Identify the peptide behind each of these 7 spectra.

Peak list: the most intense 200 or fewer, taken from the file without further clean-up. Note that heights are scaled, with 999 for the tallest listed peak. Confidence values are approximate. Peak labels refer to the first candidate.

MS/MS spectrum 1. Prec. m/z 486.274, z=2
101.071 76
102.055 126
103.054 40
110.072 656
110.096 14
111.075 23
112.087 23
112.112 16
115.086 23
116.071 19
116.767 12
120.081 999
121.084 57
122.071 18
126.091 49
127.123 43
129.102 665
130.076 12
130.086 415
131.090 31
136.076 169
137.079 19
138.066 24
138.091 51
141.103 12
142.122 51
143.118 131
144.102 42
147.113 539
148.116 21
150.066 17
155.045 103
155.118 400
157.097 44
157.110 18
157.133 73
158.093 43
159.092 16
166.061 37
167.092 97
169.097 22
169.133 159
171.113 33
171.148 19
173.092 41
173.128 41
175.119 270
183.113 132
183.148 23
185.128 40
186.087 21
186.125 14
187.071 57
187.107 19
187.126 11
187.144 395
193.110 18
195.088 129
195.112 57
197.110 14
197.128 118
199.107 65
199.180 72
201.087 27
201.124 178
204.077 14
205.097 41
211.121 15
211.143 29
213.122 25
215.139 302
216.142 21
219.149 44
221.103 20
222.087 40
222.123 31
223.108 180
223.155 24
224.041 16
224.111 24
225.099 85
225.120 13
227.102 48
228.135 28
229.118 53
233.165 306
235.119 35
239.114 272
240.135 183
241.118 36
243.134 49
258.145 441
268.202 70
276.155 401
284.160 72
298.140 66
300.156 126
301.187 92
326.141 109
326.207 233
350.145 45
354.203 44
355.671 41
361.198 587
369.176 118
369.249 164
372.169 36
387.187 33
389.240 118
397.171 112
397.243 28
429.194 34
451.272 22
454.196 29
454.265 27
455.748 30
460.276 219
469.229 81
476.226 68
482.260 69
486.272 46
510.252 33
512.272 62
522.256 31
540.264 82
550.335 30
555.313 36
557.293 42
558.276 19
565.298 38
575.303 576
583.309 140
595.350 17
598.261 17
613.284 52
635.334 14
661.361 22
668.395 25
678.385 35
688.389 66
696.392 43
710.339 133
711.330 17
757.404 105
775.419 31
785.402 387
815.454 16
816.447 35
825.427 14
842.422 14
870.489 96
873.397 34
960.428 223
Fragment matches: 147.113 y1, 276.155 y2, 389.240 y3, 454.265 b4, 583.309 b5, 696.392 b6, 825.427 b7, 129.102 y1-H2O, 130.086 y1-NH3, 258.145 y2-H2O, 565.298 b5-H2O, 678.385 b6-H2O, 555.313 a5, 668.395 a6, 486.272 precursor^2, 102.055 Imm-E, 131.090 y1-NH3+i, 148.116 y1+i
Match: KIPDEIEK
How sure: probable, 90%
Other candidates: n/a
Calculated monoisotopic mass: 970.5335 Da | Precursor neutral mass: 970.533 Da | Order taken from the database: K1-D4

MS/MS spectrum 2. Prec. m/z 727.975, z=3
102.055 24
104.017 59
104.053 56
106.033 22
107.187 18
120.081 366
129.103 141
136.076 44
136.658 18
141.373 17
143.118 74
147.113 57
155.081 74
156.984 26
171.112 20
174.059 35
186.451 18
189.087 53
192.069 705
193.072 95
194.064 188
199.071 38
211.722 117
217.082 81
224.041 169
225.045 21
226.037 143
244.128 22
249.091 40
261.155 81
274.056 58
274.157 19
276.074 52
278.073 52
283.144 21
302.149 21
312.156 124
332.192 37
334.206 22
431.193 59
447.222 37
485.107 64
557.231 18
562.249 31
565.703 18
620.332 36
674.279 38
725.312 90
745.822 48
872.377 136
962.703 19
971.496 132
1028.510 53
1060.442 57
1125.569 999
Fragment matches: 147.113 y1, 261.155 y2, 332.192 y3, 447.222 y4, 562.249 y5, 725.312 y6, 872.377 y7, 1060.442 y9, 745.822 y13^2, 244.128 y2-NH3, 674.279 b7-H2O, 129.103 a2, 302.149 int. PGF, 431.193 int. PGFE, 102.055 Imm-E, 104.053 Imm-M, 120.081 Imm-F, 136.076 Imm-Y
Match: GVM[Oxidation]TSEAPGFEGMFYDDANK
How sure: probable, 90%
Other candidates: n/a
Calculated monoisotopic mass: 2180.9031 Da | Precursor neutral mass: 2180.903 Da | Order taken from the database: G1-A7, P8-E11, G12-M13

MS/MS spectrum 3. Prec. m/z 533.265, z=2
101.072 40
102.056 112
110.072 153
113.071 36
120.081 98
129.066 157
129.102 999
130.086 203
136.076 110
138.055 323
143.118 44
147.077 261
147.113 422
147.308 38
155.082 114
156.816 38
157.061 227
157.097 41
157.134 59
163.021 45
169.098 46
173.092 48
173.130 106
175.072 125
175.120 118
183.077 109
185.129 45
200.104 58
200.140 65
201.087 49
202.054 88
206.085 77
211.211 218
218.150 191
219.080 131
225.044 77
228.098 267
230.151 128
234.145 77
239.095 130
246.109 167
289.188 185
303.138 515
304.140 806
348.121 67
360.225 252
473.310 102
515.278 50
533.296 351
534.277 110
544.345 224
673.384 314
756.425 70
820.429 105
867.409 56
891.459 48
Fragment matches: 147.113 y1, 218.150 y2, 289.188 y3, 360.225 y4, 473.310 y5, 544.345 y6, 673.384 y7, 820.429 y8, 891.459 y9, 175.072 b2, 246.109 b3, 129.102 y1-H2O, 130.086 y1-NH3, 200.140 y2-H2O, 756.425 y8-CH4SO, 157.061 b2-H2O, 228.098 b3-H2O, 147.077 a2, 348.121 int. AM[Oxidation]E, 102.056 Imm-E
Match: SSAM[Oxidation]EAIAAAK
How sure: secure, 99%
Other candidates: n/a
Calculated monoisotopic mass: 1064.5172 Da | Precursor neutral mass: 1064.515 Da | Order taken from the database: none

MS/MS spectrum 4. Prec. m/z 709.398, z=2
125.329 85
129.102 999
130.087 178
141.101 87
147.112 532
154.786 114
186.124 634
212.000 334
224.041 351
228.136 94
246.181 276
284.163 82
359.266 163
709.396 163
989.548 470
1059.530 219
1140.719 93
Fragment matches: 147.112 y1, 246.181 y2, 359.266 y3, 989.548 y9, 1059.530 b11, 129.102 y1-H2O, 130.087 y1-NH3, 709.396 precursor^2
Match: SGVGKSETALELVK
How sure: probable, 90%
Other candidates: n/a
Calculated monoisotopic mass: 1416.7824 Da | Precursor neutral mass: 1416.781 Da | Order taken from the database: S1-K5, S6-E11

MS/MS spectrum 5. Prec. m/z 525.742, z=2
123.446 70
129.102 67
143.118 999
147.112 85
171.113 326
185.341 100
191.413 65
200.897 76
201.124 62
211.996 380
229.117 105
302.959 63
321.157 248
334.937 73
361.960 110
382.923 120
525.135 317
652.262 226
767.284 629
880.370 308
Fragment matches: 147.112 y1, 321.157 y2, 652.262 y5, 767.284 y6, 880.370 y7, 171.113 b2, 129.102 y1-H2O, 143.118 a2, 201.124 int. LD-CO, 229.117 int. LD
Match: GLLDSEDC[+71.0371]K
How sure: probable, 90%
Other candidates: n/a
Precursor neutral mass: 1049.469 Da

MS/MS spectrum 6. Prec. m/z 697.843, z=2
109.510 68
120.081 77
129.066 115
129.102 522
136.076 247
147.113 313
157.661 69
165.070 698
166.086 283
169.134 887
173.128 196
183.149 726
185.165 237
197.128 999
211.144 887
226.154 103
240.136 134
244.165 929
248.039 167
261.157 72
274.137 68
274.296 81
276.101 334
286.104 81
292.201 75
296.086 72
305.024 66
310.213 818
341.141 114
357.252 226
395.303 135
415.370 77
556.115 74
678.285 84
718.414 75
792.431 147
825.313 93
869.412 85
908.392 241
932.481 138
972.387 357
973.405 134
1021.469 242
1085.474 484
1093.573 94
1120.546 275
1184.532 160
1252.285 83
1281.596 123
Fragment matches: 147.113 y1, 261.157 y2, 678.285 y5, 825.313 y6, 972.387 y7, 1085.474 y8, 1184.532 y9, 1281.596 y10, 211.144 b2, 310.213 b3, 129.102 y1-H2O, 908.392 y7-CH4SO, 1120.546 y9-CH4SO, 292.201 b3-H2O, 183.149 a2, 120.081 Imm-F
Match: LPVIFM[+15.9949]C[+71.0371]ENNK
How sure: probable, 90%
Other candidates: n/a
Precursor neutral mass: 1393.671 Da

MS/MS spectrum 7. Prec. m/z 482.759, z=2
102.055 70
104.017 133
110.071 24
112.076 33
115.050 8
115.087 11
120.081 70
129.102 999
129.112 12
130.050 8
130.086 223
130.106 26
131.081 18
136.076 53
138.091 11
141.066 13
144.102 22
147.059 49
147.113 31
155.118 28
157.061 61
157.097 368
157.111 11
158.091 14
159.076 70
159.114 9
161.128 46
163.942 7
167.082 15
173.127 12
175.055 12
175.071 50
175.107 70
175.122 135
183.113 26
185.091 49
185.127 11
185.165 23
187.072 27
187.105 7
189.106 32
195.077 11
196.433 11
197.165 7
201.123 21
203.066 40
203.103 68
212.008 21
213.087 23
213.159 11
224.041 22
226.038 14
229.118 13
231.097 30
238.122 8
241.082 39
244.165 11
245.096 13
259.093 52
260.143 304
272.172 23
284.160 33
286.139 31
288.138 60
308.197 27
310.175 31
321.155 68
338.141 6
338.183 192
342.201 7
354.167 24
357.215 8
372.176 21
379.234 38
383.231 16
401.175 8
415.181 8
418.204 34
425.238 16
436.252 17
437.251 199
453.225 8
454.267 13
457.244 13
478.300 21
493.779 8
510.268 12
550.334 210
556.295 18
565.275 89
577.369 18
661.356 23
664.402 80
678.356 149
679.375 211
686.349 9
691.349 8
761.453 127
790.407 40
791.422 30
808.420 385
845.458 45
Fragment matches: 338.183 y2, 437.251 y3, 550.334 y4, 679.375 y5, 808.420 y6, 157.097 b2, 286.139 b3, 415.181 b4, 158.091 y1-NH3, 321.155 y2-NH3, 129.102 a2, 185.165 int. LV-CO, 201.123 int. VE-CO, 213.159 int. LV, 229.118 int. VE, 231.097 int. EE-CO, 241.082 int. EE-H2O, 259.093 int. EE, 342.201 int. ELV, 354.167 int. EEL-H2O, 372.176 int. EEL, 102.055 Imm-E, 136.076 Imm-Y
Match: GVEELVYR
How sure: secure, 99%
Other candidates: n/a
Calculated monoisotopic mass: 963.5025 Da | Precursor neutral mass: 963.503 Da | Order taken from the database: G1-V2, Y7-R8

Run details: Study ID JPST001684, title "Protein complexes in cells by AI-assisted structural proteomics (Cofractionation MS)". In terms of species, the sample is from Bacillus subtilis subsp. subtilis str. 168. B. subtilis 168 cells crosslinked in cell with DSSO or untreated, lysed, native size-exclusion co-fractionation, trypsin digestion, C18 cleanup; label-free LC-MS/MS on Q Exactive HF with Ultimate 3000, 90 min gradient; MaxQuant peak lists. Digestion protease: trypsin.